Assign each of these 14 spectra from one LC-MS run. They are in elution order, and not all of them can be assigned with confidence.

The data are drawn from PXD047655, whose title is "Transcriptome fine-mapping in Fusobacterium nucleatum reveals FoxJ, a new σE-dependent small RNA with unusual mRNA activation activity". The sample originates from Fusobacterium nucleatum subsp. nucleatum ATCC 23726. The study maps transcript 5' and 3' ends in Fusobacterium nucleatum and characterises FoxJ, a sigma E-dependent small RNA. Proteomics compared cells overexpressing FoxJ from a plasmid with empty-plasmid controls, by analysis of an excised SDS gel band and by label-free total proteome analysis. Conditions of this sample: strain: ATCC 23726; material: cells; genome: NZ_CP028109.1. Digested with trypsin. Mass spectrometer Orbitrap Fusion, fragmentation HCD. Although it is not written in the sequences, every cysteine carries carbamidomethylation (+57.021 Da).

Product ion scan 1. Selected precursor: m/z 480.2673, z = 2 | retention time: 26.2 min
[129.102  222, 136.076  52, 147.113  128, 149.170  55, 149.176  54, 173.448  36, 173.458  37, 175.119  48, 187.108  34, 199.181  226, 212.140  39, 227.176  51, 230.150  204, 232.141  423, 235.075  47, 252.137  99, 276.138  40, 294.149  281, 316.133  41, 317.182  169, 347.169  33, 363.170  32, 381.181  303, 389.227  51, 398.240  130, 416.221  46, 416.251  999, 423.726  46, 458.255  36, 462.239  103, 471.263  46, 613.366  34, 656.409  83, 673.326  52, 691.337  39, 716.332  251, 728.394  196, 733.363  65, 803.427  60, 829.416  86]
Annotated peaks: 175.119 y1; 232.141 y2; 347.169 y3; 252.137 y4++; 733.363 y6; 423.726 y7++; 227.176 b2; 613.366 b5; 728.394 b6; 716.332 y6-NH3; 829.416 y7-NH3; 199.181 a2; 471.263 precursor-H2O++
Putative peptide: IITERDGR
Confidence: 0.95
Formula: C39H70N14O14
Share of listed intensity explained: 32%
Precursor neutral mass: 958.520 Da

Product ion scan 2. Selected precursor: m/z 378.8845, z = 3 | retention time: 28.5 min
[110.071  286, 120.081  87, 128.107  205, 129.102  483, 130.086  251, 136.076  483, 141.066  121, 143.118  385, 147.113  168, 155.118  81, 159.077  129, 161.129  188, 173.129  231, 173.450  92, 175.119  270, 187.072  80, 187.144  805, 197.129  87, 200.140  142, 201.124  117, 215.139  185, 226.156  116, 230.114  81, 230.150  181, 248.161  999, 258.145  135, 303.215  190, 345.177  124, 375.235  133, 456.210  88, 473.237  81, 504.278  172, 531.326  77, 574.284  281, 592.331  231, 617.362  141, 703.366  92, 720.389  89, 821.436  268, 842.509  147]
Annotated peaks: none
Putative peptide: no confident match
Precursor neutral mass: 1133.632 Da

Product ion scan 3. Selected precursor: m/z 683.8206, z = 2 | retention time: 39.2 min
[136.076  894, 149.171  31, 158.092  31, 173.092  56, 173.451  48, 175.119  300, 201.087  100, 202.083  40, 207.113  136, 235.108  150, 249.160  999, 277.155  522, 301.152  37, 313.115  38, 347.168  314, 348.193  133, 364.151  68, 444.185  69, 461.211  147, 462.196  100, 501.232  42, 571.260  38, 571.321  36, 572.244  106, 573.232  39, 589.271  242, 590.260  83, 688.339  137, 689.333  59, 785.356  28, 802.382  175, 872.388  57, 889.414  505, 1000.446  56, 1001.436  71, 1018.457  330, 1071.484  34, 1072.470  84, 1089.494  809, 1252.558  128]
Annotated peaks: none
Putative peptide: no peptide assigned
Precursor neutral mass: 1365.627 Da
Some peaks fit a peptide that may have been co-isolated: IYAESNVQNGDR, 2+, precursor 683.32. Ions: 175.119 y1; 277.155 b2; 347.168 y3; 348.193 b3; 461.211 y4; 589.271 y5; 688.339 y6; 802.382 y7; 889.414 y8; 1018.457 y9; 1089.494 y10; 1252.558 y11

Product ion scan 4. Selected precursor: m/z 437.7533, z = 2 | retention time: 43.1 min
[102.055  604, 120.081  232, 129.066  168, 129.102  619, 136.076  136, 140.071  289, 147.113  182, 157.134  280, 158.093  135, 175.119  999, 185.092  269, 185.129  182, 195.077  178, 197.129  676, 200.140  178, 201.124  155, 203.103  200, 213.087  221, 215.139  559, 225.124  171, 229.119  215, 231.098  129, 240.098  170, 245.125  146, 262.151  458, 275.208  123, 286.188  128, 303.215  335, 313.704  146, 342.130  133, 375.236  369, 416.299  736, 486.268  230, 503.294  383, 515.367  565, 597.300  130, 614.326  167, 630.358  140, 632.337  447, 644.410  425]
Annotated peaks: 147.113 y1; 303.215 y2; 515.367 y4; 644.410 y5; 231.098 b2; 129.102 y1-H2O; 286.188 y2-NH3; 313.704 y5-H2O++; 213.087 b2-H2O; 342.130 b3-H2O; 203.103 a2; 102.055 immonium E
Putative peptide: TEEIVRK
Confidence: 0.70
Alternatives: other [0.30]
Precursor neutral mass: 873.492 Da

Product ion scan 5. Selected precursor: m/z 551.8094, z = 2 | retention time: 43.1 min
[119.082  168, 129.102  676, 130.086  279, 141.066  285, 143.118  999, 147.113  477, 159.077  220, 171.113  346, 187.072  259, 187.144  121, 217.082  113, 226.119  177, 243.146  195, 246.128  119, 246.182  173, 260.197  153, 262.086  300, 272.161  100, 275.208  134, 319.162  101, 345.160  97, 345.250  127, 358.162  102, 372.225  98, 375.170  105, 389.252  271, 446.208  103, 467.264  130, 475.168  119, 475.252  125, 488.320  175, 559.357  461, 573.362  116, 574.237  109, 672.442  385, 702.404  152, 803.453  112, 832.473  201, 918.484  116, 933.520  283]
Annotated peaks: 147.113 y1; 275.208 y2; 389.252 y3; 488.320 y4; 358.162 b3; 129.102 y1-H2O; 130.086 y1-NH3; 372.225 y3-NH3; 217.082 a2
Putative peptide: EDISGLVNKK
Confidence: 0.90
Formula: C47H83N13O17
Share of listed intensity explained: 26%
Precursor neutral mass: 1101.604 Da
Probably mixed in: ADDTEEVVVK, 2+, precursor 552.78. Ions: 187.072 b2; 246.182 y2; 345.250 y3; 573.362 y5; 702.404 y6; 803.453 y7; 918.484 y8

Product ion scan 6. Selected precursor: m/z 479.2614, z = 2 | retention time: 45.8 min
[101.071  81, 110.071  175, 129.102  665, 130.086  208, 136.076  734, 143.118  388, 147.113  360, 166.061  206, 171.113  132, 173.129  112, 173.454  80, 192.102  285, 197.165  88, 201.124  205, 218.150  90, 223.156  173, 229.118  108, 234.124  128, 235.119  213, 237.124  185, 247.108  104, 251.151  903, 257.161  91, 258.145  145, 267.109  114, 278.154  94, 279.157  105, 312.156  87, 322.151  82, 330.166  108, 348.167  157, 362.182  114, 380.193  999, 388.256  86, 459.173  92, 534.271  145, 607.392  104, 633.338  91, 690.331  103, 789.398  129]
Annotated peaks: 147.113 y1; 251.151 b2; 129.102 y1-H2O; 130.086 y1-NH3; 257.161 y2-H2O; 258.145 y2-NH3; 223.156 a2; 101.071 immonium Q; 110.071 immonium H; 136.076 immonium Y
Putative peptide: HLPYTAQK
Confidence: 0.40
Alternatives: other [0.60]
Precursor neutral mass: 956.508 Da

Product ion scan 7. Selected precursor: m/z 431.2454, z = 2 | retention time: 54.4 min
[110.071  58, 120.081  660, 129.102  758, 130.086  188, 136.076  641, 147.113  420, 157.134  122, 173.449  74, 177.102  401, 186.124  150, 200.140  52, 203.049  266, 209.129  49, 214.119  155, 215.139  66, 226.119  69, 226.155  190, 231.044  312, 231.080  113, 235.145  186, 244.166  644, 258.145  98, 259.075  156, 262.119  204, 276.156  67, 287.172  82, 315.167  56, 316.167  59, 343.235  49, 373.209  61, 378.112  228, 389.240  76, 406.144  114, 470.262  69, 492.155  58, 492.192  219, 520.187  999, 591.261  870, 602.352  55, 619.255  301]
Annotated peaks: none
Putative peptide: none found
Precursor neutral mass: 860.476 Da

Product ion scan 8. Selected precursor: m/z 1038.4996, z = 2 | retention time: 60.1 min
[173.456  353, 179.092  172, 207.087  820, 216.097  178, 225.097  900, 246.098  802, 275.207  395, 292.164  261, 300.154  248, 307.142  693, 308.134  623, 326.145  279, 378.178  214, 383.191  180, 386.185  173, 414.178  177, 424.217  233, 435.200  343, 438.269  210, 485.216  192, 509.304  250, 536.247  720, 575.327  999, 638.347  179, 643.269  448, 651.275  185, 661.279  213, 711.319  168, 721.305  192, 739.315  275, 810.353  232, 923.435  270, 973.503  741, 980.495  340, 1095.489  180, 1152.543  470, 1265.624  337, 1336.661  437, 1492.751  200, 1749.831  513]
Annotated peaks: none
Putative peptide: unassigned
Precursor neutral mass: 2074.985 Da
Some peaks fit a peptide that may have been co-isolated: HSTPCGVALGDNVEEAYKK, 2+, precursor 1037.99. Ions: 225.097 b2; 275.207 y2; 326.145 b3; 438.269 y3; 509.304 y4; 638.347 y5; 739.315 b7; 810.353 b8; 923.435 b9; 1095.489 b11

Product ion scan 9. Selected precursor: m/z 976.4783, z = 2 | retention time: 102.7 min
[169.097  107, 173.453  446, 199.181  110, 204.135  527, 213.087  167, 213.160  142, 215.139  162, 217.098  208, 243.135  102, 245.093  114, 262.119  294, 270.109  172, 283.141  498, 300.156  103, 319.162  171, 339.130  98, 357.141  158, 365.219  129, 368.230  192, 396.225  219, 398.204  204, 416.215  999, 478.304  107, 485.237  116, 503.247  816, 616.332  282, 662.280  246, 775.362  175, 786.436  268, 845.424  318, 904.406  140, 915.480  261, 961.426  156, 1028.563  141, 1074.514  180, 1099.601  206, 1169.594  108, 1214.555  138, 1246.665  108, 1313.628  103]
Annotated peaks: 365.219 y3; 478.304 y4; 1214.555 y10; 1313.628 y11; 243.135 b2; 215.139 a2
Putative peptide: EIPADIVYEDDDVIAFK
Confidence: 0.75
Alternatives: other [0.25]
Precursor neutral mass: 1950.942 Da

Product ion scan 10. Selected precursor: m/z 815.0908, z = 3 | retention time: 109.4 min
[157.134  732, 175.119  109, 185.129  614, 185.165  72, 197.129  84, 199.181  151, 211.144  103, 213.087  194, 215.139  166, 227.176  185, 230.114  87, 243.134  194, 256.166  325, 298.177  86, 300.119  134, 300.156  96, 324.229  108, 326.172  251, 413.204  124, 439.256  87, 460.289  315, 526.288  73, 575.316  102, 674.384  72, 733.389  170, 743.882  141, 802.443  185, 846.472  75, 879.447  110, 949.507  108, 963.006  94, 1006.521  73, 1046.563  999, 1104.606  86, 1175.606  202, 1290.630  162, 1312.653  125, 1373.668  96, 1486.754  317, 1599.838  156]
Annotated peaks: none
Putative peptide: no confident match
Precursor neutral mass: 2442.251 Da

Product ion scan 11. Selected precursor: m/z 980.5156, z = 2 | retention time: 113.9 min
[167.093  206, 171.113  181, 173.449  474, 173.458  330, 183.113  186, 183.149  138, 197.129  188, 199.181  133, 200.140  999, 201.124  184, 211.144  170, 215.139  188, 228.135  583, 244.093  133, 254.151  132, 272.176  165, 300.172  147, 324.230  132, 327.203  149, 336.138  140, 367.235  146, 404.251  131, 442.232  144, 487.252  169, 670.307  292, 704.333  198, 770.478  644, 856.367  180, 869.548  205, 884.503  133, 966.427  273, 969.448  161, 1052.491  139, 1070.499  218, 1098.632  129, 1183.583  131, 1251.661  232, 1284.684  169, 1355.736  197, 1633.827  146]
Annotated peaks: none
Putative peptide: no peptide assigned
Precursor neutral mass: 1959.017 Da

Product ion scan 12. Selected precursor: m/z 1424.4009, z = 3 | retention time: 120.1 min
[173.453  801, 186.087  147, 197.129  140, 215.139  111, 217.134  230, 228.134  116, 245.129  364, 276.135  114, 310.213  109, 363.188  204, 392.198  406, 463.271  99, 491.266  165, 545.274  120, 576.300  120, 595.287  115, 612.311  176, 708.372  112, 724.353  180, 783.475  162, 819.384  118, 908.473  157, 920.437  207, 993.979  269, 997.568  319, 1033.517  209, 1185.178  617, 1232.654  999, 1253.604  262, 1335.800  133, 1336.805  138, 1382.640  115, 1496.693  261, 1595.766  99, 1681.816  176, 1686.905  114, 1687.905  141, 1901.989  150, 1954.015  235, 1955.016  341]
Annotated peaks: none
Putative peptide: unknown
Precursor neutral mass: 4270.181 Da

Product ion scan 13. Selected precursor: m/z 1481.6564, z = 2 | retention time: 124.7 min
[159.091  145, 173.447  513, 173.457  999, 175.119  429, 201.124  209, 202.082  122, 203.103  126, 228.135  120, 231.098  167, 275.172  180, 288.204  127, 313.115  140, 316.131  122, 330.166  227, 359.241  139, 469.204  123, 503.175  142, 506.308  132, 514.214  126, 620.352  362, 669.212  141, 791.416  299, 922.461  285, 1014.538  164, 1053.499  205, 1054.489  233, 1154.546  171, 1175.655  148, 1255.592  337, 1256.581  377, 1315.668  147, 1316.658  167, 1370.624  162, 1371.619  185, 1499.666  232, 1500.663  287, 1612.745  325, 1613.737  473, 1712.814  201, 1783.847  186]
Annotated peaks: none
Putative peptide: unassigned
Precursor neutral mass: 2961.298 Da

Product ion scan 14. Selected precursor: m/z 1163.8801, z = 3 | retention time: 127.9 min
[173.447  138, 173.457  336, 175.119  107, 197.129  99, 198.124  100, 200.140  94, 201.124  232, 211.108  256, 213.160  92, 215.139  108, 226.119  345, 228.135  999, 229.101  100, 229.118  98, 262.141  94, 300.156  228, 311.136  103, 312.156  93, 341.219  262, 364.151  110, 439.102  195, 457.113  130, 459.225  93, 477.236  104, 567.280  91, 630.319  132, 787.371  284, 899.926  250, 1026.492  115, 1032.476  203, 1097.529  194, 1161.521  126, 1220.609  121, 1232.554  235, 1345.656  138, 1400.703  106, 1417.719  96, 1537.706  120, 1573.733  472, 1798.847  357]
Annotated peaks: 262.141 y2; 630.319 y5; 1032.476 y8; 1161.521 y9; 1232.554 y10; 1573.733 y13; 787.371 y13++; 1798.847 y15; 899.926 y15++; 228.135 b2; 341.219 b3; 229.101 y4-NH3++; 211.108 b2-NH3; 200.140 a2; 197.129 int TL-H2O; 198.124 int PQ-CO; 201.124 int DL-CO; 215.139 int TL; 226.119 int PQ; 229.118 int DL; 364.151 int FDT; 477.236 int IFDT
Putative peptide: VQIFDTLMDLDDDGIPQPMLAESWERPDDK
Confidence: 0.90
Formula: C152H233N37O53S2
Share of listed intensity explained: 67%
Precursor neutral mass: 3488.618 Da